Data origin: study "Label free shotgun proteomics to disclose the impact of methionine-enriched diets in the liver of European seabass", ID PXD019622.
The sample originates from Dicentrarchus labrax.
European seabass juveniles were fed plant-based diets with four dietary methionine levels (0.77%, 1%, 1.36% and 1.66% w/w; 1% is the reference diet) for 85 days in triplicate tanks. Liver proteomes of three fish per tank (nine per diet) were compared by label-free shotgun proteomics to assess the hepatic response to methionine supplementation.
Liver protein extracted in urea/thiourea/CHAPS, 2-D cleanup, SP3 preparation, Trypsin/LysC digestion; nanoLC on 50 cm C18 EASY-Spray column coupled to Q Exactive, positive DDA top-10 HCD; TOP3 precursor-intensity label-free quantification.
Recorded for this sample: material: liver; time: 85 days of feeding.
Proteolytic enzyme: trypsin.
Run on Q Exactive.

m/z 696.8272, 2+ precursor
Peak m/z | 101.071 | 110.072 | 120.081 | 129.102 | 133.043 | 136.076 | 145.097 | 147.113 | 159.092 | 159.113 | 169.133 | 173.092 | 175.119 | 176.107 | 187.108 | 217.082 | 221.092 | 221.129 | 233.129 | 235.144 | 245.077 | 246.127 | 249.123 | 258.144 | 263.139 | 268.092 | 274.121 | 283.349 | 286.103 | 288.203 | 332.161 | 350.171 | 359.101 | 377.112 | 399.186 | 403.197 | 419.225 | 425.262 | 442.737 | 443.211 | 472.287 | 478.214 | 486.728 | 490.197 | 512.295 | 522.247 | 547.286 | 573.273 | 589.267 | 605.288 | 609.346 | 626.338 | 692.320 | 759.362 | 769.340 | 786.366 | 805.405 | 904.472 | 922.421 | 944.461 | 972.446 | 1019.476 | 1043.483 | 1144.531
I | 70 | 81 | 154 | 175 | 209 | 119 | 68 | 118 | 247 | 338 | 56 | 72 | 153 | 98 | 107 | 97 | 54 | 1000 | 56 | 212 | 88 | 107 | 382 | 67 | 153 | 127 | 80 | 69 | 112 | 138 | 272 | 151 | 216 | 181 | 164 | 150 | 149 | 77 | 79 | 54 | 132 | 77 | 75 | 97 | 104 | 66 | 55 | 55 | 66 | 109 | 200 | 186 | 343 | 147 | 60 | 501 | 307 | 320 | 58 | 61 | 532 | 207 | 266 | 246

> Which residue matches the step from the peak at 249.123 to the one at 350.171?
Peak-to-peak difference 101.048; matches threonine (T), residue mass 101.048.

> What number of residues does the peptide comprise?
Number of residues: 11.

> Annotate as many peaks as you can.
mz,ion
175.119,y1 +R
288.203,y2 +L
425.262,y3 +H
512.295,y4 +S
626.338,y5 +N
786.366,y6 +C(+57.02)
972.446,y7 +W
486.728,y7(2+)
1043.483,y8 +A
522.247,y8(2+)
1144.531,y9 +T
249.123,b2 +TF
350.171,b3 +T
769.340,y6-NH3
478.214,y7-NH3(2+)
332.161,b3-H2O
403.197,b4-H2O
221.129,a2
145.097,internal TA-CO
173.092,internal TA
110.072,imm H
120.081,imm F
133.043,imm C(cam)
159.092,imm W

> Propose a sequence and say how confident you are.
TFTAWC(+57.02)NSHLR, almost certain, 99%
Looks chimeric with: DTC(+57.02)IVISGESGAGK, charge 2, m/z 697.33; its peaks: y1 147.113, b2 217.082, b3 377.112, y5 419.225, b4 490.197, b5 589.267, y7 605.288, y8 692.320, y9 805.405, y10 904.472